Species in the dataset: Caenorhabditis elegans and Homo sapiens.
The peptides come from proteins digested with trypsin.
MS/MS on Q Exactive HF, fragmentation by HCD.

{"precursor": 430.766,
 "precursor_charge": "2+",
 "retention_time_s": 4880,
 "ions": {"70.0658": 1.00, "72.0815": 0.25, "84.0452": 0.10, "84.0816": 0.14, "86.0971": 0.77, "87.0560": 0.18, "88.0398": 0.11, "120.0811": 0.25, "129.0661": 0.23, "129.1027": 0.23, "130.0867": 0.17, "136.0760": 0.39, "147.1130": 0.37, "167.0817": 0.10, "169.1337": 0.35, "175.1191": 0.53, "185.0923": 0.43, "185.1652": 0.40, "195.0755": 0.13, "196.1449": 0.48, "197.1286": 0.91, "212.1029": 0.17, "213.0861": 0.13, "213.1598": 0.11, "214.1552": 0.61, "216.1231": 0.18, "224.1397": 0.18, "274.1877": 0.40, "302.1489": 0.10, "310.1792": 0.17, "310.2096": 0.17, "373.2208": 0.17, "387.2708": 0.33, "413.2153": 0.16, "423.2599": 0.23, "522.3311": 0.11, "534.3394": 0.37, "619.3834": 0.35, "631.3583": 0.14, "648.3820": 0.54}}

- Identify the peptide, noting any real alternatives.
  1. QIPVLYK, probability 99%

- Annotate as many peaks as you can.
  147.1130 y1 +K | 310.1792 y2 +Y | 423.2599 y3 +L | 522.3311 y4 +V | 619.3834 y5 +P | 129.1027 y1-H2O | 130.0867 y1-NH3 | 224.1397 b2-H2O | 214.1552 a2 | 70.0658 imm(P) | 72.0815 imm(V) | 84.0452 imm(Q-NH3) | 84.0816 imm(K-NH3) | 86.0971 imm(L/I) | 136.0760 imm(Y)

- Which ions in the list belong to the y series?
  y1, y2, y3, y4 and y5.

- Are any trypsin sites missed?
  None were missed.

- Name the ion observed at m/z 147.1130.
  Assignment for m/z 147.1130: y1, i.e. the last residue (K), charge 1+.

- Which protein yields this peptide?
  AFG3-like protein spg-7 (spg-7, Q9N3T5, Caenorhabditis elegans), residues 216 to 222.